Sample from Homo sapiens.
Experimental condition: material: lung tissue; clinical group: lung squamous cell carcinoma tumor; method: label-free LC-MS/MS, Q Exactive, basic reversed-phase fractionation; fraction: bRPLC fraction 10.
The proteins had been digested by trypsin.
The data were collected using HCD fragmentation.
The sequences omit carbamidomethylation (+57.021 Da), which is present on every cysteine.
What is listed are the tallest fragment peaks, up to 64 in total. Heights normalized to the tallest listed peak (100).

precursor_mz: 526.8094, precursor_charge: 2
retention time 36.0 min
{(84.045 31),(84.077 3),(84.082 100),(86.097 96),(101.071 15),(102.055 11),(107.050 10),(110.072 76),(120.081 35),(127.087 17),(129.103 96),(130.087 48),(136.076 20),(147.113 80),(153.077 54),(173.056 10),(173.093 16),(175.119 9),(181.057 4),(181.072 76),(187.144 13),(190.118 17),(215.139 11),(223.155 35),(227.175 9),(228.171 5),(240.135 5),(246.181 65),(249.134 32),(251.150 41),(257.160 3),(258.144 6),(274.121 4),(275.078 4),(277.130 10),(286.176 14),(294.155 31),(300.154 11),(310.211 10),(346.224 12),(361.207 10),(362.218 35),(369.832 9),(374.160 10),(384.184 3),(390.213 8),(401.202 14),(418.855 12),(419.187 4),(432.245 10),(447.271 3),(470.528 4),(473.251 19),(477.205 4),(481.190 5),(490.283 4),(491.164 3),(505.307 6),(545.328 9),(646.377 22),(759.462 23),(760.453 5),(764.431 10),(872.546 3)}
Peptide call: [+43.0058]-HLLTLADVK [high, 99%]
Mods: carbamylation on the N-terminus | Molecular formula: C47H81N13O14 | Mass error: +1.6 ppm | Matched intensity: 63% | Species: Homo sapiens
Explained peaks: imm(K-NH3) 84.08 | y1-H2O 129.10 | imm(L/I) 86.10 | y1 147.11 | imm(H) 110.07 | b1 181.07 | y2 246.18 | a1 153.08 | y1-NH3 130.09 | b2 294.16 | y7 759.46 | y6 646.38 | int TLA 286.18 | int TLAD 401.20 | int LT-CO 187.14 | int LT 215.14 | int LAD 300.15 | y4 432.25 | y3 361.21 | int LL 227.18 | y5 545.33 | y2-H2O 228.17 | y8 872.55